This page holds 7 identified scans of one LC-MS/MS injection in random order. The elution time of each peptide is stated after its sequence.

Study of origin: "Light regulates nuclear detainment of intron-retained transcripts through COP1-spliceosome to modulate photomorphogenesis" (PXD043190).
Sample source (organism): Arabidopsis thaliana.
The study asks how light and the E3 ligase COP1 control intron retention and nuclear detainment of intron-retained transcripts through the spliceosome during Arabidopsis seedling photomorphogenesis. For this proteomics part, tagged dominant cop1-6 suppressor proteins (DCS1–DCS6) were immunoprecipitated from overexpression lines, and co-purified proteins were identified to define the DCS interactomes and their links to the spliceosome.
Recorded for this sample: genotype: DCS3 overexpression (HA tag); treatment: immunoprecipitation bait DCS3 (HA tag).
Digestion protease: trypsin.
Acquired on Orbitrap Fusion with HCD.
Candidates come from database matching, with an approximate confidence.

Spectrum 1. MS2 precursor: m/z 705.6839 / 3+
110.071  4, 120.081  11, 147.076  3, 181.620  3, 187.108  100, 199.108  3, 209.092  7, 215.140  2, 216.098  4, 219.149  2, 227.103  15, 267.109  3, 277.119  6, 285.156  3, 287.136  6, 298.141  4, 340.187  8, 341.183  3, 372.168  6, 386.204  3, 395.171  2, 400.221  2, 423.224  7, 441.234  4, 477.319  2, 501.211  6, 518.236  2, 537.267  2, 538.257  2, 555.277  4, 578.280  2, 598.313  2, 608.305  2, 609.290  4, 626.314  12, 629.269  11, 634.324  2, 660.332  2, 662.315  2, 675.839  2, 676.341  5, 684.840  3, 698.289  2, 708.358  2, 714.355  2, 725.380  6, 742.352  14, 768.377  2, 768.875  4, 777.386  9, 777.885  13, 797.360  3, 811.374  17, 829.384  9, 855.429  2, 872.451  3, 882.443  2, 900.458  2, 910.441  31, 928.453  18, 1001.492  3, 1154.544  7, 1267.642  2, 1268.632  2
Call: AYHEQLSVPEITNAVFEPA - 99%
Peak annotations:
imm(H)	110.071
imm(F)	120.081
y2	187.108
internal-PE-CO	199.108
internal-PE-H2O	209.092
internal-IT	215.140
internal-TN	216.098
internal-PE	227.103
internal-HE	267.109
internal-FE	277.119
internal-NAV	285.156
internal-TNA	287.136
y3-H2O	298.141
internal-PEI	340.187
b3	372.168
internal-TNAV	386.204
internal-HEQ	395.171
internal-ITNA	400.221
internal-PEIT	441.234
b4	501.211
internal-PEITN	555.277
internal-PEITNA	626.314
b5	629.269
b11^2	634.324
b12-H2O^2	675.839
b12^2	684.840
a6	714.355
b6	742.352
b14-H2O^2	768.377
b14-NH3^2	768.875
b14^2	777.386
b14^2 isotope	777.885
b7-H2O	811.374
b7	829.384
b16^2	900.458
b8-H2O	910.441
b8	928.453
b10	1154.544
b11	1267.642
Eluted at 103.0 min

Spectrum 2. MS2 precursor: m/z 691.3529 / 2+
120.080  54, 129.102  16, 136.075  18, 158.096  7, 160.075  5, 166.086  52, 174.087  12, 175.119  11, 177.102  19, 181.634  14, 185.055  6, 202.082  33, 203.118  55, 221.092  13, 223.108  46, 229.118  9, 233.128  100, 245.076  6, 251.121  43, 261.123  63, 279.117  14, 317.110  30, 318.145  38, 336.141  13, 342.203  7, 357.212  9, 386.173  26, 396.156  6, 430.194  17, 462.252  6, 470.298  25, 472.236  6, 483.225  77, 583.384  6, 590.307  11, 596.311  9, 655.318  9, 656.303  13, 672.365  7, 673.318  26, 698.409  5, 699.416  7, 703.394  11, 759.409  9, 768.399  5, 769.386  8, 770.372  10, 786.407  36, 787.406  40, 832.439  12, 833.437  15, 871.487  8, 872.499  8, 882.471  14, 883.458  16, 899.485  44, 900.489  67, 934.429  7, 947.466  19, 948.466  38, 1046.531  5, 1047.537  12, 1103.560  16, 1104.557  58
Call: NSDLKDILPYGF - 99%
Peak annotations:
imm(F)	120.080
imm(Y)	136.075
y1	166.086
a2	174.087
b2-NH3	185.055
b2	202.082
y2	223.108
b3	317.110
internal-PYG	318.145
internal-DIL	342.203
internal-DLK	357.212
y3	386.173
b4	430.194
internal-LKDI	470.298
y4	483.225
y5	596.311
b6	673.318
b7-H2O	768.399
b7	786.407
a8	871.487
b8	899.485
Eluted at 104.2 min

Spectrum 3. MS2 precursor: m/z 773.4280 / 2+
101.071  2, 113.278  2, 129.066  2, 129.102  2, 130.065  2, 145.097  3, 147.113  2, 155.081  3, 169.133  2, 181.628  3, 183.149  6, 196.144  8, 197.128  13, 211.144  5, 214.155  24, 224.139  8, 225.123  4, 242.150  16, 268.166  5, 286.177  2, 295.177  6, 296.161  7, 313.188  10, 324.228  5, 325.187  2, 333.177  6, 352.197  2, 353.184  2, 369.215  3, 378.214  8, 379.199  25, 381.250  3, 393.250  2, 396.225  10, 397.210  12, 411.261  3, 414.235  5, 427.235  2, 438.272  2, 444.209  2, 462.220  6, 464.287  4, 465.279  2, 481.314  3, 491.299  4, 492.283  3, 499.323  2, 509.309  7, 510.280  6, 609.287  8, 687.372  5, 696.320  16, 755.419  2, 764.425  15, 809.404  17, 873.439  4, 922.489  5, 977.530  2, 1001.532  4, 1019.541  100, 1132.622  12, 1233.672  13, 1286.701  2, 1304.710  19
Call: QLATLPILSFEGEK - 99%
Peak annotations:
a1	101.071
y1-H2O	129.102
y1	147.113
internal-LP-CO	183.149
internal-LP	211.144
a2	214.155
b2-H2O	224.139
b2-NH3	225.123
b2	242.150
internal-LAT-H2O	268.166
internal-LAT	286.177
b3-H2O	295.177
b3-NH3	296.161
b3	313.188
internal-LPI	324.228
y3	333.177
b4-H2O	396.225
b4-NH3	397.210
internal-PILS	411.261
b4	414.235
y4-H2O	444.209
y4	462.220
b5-H2O	509.309
y9^2	510.280
y5	609.287
internal-PILSFE	687.372
y6	696.320
parent-H2O^2	764.425
y7	809.404
y8	922.489
y9-H2O	1001.532
y9	1019.541
y10	1132.622
y11	1233.672
y12-H2O	1286.701
y12	1304.710
Eluted at 104.5 min

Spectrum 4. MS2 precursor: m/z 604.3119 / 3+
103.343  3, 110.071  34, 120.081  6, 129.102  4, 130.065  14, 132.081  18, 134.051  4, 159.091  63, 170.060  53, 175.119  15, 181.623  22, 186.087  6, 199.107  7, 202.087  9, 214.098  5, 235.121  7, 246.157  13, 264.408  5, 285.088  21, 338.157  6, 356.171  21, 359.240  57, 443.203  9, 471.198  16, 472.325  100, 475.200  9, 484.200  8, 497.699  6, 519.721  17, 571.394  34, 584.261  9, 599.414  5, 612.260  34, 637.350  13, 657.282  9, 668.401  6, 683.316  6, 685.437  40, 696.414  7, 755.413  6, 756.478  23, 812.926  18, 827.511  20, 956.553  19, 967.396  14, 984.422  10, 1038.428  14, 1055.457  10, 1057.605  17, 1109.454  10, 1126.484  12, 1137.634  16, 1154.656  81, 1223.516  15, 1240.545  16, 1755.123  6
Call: WDAFHPTEAANVIIAR - 99%
Peak annotations:
imm(H)	110.071
imm(F)	120.081
imm(W)	159.091
y1	175.119
internal-AN	186.087
internal-PT	199.107
internal-HP	235.121
y2	246.157
internal-AFH	356.171
y3	359.240
internal-DAFH	471.198
y4	472.325
y5	571.394
b11-NH3^2	612.260
y12-H2O^2	637.350
b5	657.282
y6	685.437
y14^2	755.413
y7	756.478
y15^2	812.926
y8	827.511
y9	956.553
b8	984.422
b9	1055.457
y10	1057.605
y11-NH3	1137.634
y11	1154.656
b11-NH3	1223.516
b11	1240.545
Eluted at 90.4 min

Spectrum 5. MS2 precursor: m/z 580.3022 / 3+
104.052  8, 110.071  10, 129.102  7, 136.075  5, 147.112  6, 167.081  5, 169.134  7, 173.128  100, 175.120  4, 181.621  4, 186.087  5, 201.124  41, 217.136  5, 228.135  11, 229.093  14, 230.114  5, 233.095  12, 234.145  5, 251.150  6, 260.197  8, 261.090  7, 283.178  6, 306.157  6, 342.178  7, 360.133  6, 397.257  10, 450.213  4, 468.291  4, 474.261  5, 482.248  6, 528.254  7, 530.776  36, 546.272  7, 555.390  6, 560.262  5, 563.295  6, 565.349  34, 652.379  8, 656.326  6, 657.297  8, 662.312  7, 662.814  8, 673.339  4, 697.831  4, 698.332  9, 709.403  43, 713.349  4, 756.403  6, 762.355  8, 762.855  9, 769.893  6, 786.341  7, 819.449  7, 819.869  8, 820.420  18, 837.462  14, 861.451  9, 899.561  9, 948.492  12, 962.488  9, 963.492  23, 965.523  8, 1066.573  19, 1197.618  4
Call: SLLNNMTQQGSPAHLK - 99%
Peak annotations:
imm(M)	104.052
imm(H)	110.071
y1-H2O	129.102
y1	147.112
a2	173.128
internal-QG	186.087
b2	201.124
internal-LN	228.135
internal-NN	229.093
internal-TQ	230.114
internal-MT	233.095
internal-HL	251.150
y2	260.197
y5^2	283.178
internal-PAH	306.157
internal-LNN	342.178
internal-NNM	360.133
y3	397.257
y4	468.291
y9-H2O^2	474.261
y5	565.349
y6	652.379
y12^2	656.326
b6	673.339
y7	709.403
y13^2	713.349
y14^2	769.893
y8-H2O	819.449
y8	837.462
y9-NH3	948.492
y9	965.523
y10	1066.573
y11	1197.618
Eluted at 57.8 min

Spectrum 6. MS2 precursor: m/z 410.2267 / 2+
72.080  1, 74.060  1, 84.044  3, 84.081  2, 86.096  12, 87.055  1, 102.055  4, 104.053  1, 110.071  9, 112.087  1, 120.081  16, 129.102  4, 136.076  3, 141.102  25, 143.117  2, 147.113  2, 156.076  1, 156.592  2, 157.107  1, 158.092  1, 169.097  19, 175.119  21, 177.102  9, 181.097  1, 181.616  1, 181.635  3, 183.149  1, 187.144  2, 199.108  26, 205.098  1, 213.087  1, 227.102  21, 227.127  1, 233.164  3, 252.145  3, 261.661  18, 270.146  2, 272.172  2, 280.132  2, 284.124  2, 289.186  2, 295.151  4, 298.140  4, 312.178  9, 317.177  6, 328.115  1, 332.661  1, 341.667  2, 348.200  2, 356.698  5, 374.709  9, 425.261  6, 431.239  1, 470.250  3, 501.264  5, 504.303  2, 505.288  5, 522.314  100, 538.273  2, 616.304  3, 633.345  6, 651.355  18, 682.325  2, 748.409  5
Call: APEPLHR - 99%
Peak annotations:
imm(E-H2O)	84.044
imm(L/I)	86.096
imm(E)	102.055
imm(H)	110.071
imm(R-NH3)	112.087
a2	141.102
y1-H2O	157.107
y1-NH3	158.092
b2	169.097
y1	175.119
internal-PE-CO	199.108
internal-PE	227.102
y4^2	261.661
a3	270.146
b3-H2O	280.132
y2-NH3	295.151
b3	298.140
y2	312.178
y5-H2O^2	317.177
internal-PLH	348.200
y6^2	374.709
y3	425.261
y4-H2O	504.303
y4-NH3	505.288
y4	522.314
y5-H2O	633.345
y5	651.355
y6	748.409
Eluted at 22.9 min

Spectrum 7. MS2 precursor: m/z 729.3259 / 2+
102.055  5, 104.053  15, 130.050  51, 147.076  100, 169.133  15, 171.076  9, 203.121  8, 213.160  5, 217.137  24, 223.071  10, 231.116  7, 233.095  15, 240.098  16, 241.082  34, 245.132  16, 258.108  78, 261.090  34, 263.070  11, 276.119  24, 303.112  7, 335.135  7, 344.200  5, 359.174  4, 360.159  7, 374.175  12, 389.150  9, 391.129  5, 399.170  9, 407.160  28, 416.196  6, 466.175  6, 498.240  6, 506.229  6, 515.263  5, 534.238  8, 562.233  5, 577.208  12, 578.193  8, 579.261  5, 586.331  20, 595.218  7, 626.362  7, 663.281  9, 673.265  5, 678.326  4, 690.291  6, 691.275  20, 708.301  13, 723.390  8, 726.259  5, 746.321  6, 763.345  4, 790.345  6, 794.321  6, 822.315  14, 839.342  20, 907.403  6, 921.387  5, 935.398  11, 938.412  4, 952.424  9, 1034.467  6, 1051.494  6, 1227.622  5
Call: LMEYGNMLVMEQ - 99%
Peak annotations:
imm(E)	102.055
imm(M)	104.053
y1-NH3	130.050
y1	147.076
internal-VM-CO	203.121
internal-LV	213.160
a2	217.137
internal-VM	231.116
internal-ME-CO	233.095
b2	245.132
y2-H2O	258.108
internal-ME	261.090
y2	276.119
internal-GNM	303.112
internal-YGN	335.135
internal-MLV	344.200
internal-NML	359.174
internal-VME	360.159
b3	374.175
y3-H2O	389.150
y3	407.160
internal-GNML	416.196
internal-YGNM	466.175
y4	506.229
b6-H2O	690.291
b6-NH3	691.275
b6	708.301
b7-NH3	822.315
b7	839.342
b8-NH3	935.398
b8	952.424
b9-NH3	1034.467
b9	1051.494
Eluted at 99.4 min